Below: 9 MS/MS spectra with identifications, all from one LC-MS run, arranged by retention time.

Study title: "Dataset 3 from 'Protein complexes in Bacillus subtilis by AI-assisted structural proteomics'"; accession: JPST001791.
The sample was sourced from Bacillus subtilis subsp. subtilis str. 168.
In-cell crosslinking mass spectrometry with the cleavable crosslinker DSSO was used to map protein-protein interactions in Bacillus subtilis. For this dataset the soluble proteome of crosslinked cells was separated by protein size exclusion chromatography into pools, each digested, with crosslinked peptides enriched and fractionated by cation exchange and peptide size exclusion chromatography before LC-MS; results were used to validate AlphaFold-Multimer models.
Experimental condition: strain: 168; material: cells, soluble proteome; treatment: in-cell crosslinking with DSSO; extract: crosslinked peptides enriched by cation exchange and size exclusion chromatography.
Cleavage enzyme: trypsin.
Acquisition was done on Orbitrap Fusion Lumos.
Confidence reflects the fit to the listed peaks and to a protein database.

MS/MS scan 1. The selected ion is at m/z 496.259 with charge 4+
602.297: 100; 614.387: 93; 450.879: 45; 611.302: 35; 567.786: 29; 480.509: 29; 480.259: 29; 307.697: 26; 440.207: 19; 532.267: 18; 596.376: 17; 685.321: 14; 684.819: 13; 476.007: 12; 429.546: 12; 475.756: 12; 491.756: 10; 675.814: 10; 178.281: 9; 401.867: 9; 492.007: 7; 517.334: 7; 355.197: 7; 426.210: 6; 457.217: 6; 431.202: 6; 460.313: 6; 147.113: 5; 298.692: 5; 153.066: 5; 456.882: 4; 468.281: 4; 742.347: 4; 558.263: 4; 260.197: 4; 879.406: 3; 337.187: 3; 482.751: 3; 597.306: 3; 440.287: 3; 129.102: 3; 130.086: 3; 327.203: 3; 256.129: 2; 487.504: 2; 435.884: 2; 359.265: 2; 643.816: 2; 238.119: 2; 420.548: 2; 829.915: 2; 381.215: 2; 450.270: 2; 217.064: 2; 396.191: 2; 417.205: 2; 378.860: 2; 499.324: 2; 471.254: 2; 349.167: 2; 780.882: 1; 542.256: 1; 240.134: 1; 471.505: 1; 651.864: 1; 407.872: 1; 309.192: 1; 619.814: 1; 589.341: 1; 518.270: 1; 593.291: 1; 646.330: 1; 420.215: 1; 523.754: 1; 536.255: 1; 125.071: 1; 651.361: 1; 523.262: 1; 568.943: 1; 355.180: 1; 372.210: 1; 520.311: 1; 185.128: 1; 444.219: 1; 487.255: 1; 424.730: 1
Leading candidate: ADRTNPSHIAASM(ox)PGTVIK (99%)
Theoretical neutral mass: 1981.0051 Da; Intensity explained: 78%; Organism: Bacillus subtilis
Annotation: 129.102 [y1-H2O]; 130.086 [y1-NH3]; 147.113 [y1]; 185.128 [internal IA]; 238.119 [internal PGT-H2O]; 256.129 [internal PGT]; 260.197 [y2]; 298.692 [y6-H2O++]; 307.697 [y6++]; 355.180 [b10+++]; 355.197 [internal PGTV]; 359.265 [y3]; 372.210 [y7-H2O++]; 378.860 [b11+++]; 381.215 [y7++]; 407.872 [b12+++]; 424.730 [y8++]; 426.210 [b4-H2O]; 431.202 [b8-H2O++]; 440.207 [b8++]; 444.219 [b4]; 456.882 [b13+++]; 457.217 [b13+++ isotope]; 460.313 [y4]; 468.281 [internal PGTVI]; 480.259 [precursor-CH4SO++++]; 480.509 [precursor-CH4SO++++ isotope]; 487.255 [y10-NH3++]; 491.756 [precursor-H2O++++]; 492.007 [precursor-NH3++++]; 499.324 [y5-H2O]; 517.334 [y5]; 523.262 [b10-H2O++]; 523.754 [b10-NH3++]; 532.267 [b10++]; 558.263 [b5]; 567.786 [b11++]; 596.376 [y6-H2O]; 602.297 [b12-H2O++]; 611.302 [b12++]; 614.387 [y6]; 675.814 [b13-H2O++]; 684.819 [b13++]; 685.321 [b13++ isotope]; 742.347 [b7]; 879.406 [b8]

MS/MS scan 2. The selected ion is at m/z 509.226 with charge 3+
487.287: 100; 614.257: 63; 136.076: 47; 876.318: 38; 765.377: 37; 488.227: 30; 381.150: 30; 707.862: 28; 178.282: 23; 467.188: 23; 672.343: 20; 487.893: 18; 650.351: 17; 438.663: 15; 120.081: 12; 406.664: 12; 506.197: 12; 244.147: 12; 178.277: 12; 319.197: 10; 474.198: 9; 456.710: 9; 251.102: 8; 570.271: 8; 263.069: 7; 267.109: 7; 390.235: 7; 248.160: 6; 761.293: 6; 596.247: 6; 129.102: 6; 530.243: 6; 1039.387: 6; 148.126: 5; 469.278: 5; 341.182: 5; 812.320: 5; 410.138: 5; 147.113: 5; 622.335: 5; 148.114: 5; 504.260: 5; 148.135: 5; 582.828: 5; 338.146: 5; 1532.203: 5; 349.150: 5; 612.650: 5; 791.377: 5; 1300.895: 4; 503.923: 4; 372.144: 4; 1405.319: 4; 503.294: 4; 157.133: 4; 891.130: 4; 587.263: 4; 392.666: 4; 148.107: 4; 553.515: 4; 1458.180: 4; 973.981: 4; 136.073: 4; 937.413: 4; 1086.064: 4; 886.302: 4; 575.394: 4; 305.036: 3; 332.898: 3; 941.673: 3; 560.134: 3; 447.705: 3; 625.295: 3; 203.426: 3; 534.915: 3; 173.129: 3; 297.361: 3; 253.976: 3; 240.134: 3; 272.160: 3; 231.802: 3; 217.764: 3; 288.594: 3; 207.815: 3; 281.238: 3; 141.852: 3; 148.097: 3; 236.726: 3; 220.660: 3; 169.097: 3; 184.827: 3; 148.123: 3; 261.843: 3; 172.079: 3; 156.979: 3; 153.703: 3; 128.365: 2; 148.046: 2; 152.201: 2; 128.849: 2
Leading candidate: HEAEFM(ox)DYPAATK (99%)
Theoretical neutral mass: 1524.6555 Da; Intensity explained: 63%; Organism: Bacillus subtilis
Annotation: 120.081 [imm(F)]; 129.102 [y1-H2O]; 136.076 [imm(Y)]; 147.113 [y1]; 169.097 [internal PA]; 240.134 [internal PAA]; 244.147 [y5++]; 248.160 [y2]; 263.069 [internal M(ox)D]; 267.109 [b2]; 319.197 [y3]; 338.146 [b3]; 341.182 [internal PAAT]; 372.144 [b6-H2O++]; 381.150 [b6++]; 390.235 [y4]; 410.138 [internal FM(ox)D]; 438.663 [b7++]; 447.705 [y8-H2O++]; 456.710 [y8++]; 467.188 [b4]; 469.278 [y5-H2O]; 487.287 [y5]; 487.893 [precursor-CH4SO+++]; 488.227 [precursor-CH4SO+++ isotope]; 530.243 [y9++]; 596.247 [b5-H2O]; 614.257 [b5]; 650.351 [y6]; 761.293 [b6]; 765.377 [y7]; 812.320 [b7-CH4SO]; 876.318 [b7]; 1039.387 [b8]

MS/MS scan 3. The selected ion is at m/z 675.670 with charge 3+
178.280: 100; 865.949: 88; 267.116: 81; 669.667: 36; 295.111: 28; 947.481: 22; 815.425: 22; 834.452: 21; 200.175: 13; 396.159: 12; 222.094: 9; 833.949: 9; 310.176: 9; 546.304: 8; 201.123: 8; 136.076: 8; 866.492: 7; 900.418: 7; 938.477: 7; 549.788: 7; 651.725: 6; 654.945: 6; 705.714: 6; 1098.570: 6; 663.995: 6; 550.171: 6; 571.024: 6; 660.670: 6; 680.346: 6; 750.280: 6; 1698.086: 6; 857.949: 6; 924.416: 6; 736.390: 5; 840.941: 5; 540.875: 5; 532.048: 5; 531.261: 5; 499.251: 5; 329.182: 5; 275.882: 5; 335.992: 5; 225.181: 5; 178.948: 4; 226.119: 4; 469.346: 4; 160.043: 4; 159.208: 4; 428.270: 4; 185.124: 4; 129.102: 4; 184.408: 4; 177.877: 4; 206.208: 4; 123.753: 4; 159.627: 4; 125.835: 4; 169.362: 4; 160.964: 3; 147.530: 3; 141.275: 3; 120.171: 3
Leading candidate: MYTGTILM(ox)HQTSVHVYK (90%)
Theoretical neutral mass: 2023.9860 Da; Intensity explained: 50%; Organism: Bacillus subtilis
Annotation: 129.102 [y1-H2O]; 136.076 [imm(Y)]; 267.116 [a2]; 295.111 [b2]; 310.176 [y2]; 396.159 [b3]; 546.304 [y4]; 549.788 [y9++]; 669.667 [precursor-H2O+++]; 736.390 [y12++]; 815.425 [y14++]; 833.949 [y15-CH4SO++]; 865.949 [y15++]; 938.477 [y16-H2O++]; 947.481 [y16++]; 1098.570 [y9]

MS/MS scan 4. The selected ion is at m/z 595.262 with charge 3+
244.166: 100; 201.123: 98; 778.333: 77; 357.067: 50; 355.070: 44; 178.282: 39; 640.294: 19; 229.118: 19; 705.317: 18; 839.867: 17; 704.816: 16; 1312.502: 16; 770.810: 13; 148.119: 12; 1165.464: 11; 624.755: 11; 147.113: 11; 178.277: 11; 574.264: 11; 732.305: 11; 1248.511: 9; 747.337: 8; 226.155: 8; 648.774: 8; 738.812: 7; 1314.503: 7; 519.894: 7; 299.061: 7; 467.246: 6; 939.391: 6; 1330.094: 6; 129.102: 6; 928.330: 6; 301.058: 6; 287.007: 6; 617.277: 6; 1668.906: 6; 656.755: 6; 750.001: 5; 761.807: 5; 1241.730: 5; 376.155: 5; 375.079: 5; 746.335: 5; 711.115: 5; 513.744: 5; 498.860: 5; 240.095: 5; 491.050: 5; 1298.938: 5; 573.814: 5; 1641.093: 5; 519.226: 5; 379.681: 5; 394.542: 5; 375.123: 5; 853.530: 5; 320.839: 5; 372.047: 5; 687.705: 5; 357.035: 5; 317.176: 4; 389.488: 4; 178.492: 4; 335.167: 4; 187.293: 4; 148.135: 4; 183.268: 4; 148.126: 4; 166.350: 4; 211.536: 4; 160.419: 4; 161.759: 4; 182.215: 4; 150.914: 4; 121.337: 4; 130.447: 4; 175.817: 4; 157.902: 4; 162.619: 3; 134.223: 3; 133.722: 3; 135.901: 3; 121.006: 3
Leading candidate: DIM(ox)EYRDLDEEDPK (99%)
Theoretical neutral mass: 1782.7618 Da; Intensity explained: 47%; Organism: Bacillus subtilis
Annotation: 129.102 [y1-H2O]; 147.113 [y1]; 201.123 [a2]; 226.155 [y2-H2O]; 229.118 [b2]; 244.166 [y2]; 376.155 [b3]; 519.226 [y12+++]; 617.277 [y5]; 640.294 [y10++]; 648.774 [b10++]; 704.816 [y11++]; 705.317 [y11++ isotope]; 732.305 [y6]; 746.335 [y12-CH4SO++]; 761.807 [b12-H2O++]; 770.810 [b12++]; 778.333 [y12++]; 939.391 [b7]

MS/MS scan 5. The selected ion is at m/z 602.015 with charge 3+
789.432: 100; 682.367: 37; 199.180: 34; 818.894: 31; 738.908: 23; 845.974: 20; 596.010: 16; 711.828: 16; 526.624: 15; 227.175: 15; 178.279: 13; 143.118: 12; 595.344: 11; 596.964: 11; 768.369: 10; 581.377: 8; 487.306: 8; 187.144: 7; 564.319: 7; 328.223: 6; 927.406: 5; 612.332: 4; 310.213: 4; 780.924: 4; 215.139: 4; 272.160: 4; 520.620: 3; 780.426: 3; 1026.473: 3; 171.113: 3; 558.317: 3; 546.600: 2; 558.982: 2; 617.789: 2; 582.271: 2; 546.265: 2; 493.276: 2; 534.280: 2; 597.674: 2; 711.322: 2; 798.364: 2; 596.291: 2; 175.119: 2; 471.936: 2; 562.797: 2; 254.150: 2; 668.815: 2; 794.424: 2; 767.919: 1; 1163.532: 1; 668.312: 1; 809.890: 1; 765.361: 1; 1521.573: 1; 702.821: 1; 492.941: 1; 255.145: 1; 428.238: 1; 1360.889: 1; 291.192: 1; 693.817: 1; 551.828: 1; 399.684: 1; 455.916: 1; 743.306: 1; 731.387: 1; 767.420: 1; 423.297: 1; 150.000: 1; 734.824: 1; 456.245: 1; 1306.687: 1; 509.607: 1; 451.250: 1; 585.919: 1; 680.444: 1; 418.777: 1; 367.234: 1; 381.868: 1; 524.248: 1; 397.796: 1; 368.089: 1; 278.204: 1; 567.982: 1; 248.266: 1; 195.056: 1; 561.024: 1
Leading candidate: ILTIC[+71.0371]SEHRVPIVPR (90%)
Organism: Bacillus subtilis
Annotation: 175.119 [y1]; 187.144 [internal LT-CO]; 199.180 [a2]; 215.139 [internal LT]; 227.175 [b2]; 255.145 [y2-NH3]; 291.192 [y5++]; 310.213 [b3-H2O]; 328.223 [b3]; 418.777 [y7++]; 423.297 [b4-H2O]; 487.306 [y8++]; 492.941 [y12+++]; 493.276 [y12+++ isotope]; 526.624 [y13+++]; 551.828 [y9++]; 562.797 [b9++]; 564.319 [y14+++]; 581.377 [y5]; 595.344 [y10++]; 596.010 [precursor-H2O+++]; 612.332 [b10++]; 680.444 [y6]; 682.367 [y11++]; 738.908 [y12++]; 780.426 [y13-H2O++]; 780.924 [y13-NH3++]; 789.432 [y13++]; 845.974 [y14++]

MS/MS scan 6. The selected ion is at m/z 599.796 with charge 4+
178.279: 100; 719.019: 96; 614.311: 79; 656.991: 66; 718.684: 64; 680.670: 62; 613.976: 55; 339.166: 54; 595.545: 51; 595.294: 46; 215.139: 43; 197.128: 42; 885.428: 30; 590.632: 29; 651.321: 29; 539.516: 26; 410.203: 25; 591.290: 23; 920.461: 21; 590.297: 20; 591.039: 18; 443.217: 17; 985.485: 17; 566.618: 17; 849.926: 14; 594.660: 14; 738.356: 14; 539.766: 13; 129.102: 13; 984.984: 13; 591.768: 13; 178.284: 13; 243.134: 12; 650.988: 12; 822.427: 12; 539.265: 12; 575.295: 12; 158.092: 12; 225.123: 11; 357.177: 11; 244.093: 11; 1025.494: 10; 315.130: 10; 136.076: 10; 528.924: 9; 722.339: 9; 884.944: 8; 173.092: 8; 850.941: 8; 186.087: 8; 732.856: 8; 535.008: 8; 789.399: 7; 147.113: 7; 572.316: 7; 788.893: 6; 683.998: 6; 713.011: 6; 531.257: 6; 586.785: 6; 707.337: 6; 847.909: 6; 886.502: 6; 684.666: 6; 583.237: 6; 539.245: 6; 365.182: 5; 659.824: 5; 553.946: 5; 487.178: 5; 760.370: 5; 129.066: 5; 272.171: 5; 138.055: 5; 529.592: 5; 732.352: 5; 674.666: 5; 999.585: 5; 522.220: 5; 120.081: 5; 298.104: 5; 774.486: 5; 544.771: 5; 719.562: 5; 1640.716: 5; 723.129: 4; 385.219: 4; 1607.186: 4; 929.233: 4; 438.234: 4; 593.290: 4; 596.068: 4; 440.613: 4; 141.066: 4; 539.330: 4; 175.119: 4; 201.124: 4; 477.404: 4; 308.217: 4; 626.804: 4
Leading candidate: EINAEAALRDQNSVFYHYQK (99%)
Theoretical neutral mass: 2395.1557 Da; Intensity explained: 65%; Organism: Bacillus subtilis
Annotation: 120.081 [imm(F)]; 129.102 [y1-H2O]; 136.076 [imm(Y)]; 147.113 [y1]; 158.092 [internal NA-CO]; 186.087 [internal NA]; 215.139 [a2]; 225.123 [b2-H2O]; 243.134 [b2]; 244.093 [internal DQ]; 315.130 [internal NAE]; 339.166 [b3-H2O]; 357.177 [b3]; 385.219 [internal LRD]; 410.203 [b4-H2O]; 438.234 [y3]; 443.217 [y6++]; 528.924 [y12+++]; 539.245 [b5-H2O]; 539.265 [y18++++]; 539.516 [y18++++ isotope]; 539.766 [y18++++ 2nd isotope]; 566.618 [y13+++]; 575.295 [y4]; 590.297 [y14+++]; 590.632 [y14+++ isotope]; 593.290 [y9++]; 595.294 [precursor-H2O++++]; 595.545 [precursor-NH3++++]; 613.976 [y15+++]; 614.311 [y15+++ isotope]; 656.991 [y16+++]; 680.670 [y17+++]; 718.684 [y18+++]; 719.019 [y18+++ isotope]; 738.356 [y5]; 884.944 [y14++]; 885.428 [y6]; 920.461 [y15++]; 984.984 [y16++]; 985.485 [y16++ isotope]

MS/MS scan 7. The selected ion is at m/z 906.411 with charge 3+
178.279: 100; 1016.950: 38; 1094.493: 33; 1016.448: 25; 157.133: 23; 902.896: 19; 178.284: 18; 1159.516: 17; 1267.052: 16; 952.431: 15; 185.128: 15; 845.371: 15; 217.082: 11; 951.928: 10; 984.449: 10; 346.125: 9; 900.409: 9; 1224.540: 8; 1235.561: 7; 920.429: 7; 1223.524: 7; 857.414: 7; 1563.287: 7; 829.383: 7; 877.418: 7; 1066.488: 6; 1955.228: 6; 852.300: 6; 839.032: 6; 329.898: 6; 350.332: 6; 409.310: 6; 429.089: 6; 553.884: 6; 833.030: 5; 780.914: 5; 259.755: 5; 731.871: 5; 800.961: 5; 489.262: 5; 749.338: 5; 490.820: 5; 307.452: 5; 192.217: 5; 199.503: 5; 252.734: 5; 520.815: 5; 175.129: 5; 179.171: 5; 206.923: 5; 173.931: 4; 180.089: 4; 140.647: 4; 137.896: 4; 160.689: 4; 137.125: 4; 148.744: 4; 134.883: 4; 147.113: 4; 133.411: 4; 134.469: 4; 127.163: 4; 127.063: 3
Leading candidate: ALSEEGVEVM(ox)AM(ox)DIDEDKVNEYAK (90%)
Theoretical neutral mass: 2716.2095 Da; Intensity explained: 34%; Organism: Bacillus subtilis
Annotation: 147.113 [y1]; 157.133 [a2]; 185.128 [b2]; 346.125 [internal SEE]; 900.409 [precursor-H2O+++]; 951.928 [y16++]; 952.431 [y16++ isotope]; 984.449 [y17-CH4SO++]; 1016.448 [y17++]; 1016.950 [y17++ isotope]; 1094.493 [y19++]; 1223.524 [y21++]; 1267.052 [y22++]

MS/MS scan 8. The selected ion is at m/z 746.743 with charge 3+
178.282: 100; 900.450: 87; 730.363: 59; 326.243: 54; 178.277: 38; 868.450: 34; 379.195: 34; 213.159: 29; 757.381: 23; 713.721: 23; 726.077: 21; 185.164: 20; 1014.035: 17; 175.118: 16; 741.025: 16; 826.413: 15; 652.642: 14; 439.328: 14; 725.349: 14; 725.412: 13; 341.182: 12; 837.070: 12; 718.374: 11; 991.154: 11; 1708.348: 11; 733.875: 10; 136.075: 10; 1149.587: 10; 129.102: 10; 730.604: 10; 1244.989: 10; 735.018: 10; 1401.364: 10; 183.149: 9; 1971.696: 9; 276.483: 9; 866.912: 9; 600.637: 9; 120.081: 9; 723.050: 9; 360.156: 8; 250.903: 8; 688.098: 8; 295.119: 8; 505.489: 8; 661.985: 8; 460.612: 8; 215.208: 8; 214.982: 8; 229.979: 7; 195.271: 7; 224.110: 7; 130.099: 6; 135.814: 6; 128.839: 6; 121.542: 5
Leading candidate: VLLIPKDPNDDKNVIM(ox)EIR (90%)
Theoretical neutral mass: 2237.2090 Da; Intensity explained: 38%; Organism: Bacillus subtilis
Annotation: 175.118 [y1]; 185.164 [a2]; 213.159 [b2]; 326.243 [b3]; 341.182 [internal PKD]; 439.328 [b4]; 713.721 [y18+++]; 725.412 [precursor-CH4SO+++]; 730.363 [y12++]; 868.450 [y15-CH4SO++]; 900.450 [y15++]

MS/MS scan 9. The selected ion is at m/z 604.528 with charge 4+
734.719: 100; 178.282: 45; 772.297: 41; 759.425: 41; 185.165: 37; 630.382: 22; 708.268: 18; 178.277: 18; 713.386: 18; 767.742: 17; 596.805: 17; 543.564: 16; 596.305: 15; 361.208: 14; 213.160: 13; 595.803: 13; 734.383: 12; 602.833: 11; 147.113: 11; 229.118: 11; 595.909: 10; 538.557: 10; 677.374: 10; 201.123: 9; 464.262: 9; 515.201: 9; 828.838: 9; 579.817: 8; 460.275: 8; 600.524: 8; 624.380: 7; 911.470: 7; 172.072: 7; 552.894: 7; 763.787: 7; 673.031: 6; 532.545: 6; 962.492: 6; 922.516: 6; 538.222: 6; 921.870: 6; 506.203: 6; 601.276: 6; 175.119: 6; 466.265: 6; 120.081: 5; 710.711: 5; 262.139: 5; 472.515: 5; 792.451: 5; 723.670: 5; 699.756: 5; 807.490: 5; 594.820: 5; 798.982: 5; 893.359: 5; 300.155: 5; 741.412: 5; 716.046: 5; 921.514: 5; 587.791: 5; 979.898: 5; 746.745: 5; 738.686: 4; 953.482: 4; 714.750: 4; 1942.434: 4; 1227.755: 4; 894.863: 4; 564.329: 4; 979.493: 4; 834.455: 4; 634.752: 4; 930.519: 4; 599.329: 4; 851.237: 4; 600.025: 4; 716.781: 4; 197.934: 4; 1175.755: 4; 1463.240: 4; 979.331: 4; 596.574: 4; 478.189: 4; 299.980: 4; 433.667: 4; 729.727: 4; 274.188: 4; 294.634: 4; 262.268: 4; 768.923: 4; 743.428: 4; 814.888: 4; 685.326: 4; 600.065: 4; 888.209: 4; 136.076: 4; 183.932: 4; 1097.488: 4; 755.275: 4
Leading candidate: DNDDATHSHQFM(ox)QIEGLVVDK (99%)
Theoretical neutral mass: 2414.0809 Da; Intensity explained: 27%; Organism: Bacillus subtilis
Annotation: 120.081 [imm(F)]; 147.113 [y1]; 262.139 [y2]; 300.155 [internal IEG]; 361.208 [y3]; 460.275 [y4]; 472.515 [b12+++]; 515.201 [b13+++]; 552.894 [b14+++]; 595.909 [b15+++]; 600.025 [precursor-H2O++++]; 630.382 [y6]; 634.752 [b11++]; 699.756 [b12-NH3++]; 708.268 [b12++]; 741.412 [y7-H2O]; 759.425 [y7]; 763.787 [b13-NH3++]; 772.297 [b13++]; 828.838 [b14++]; 893.359 [b15++]; 921.870 [b16++]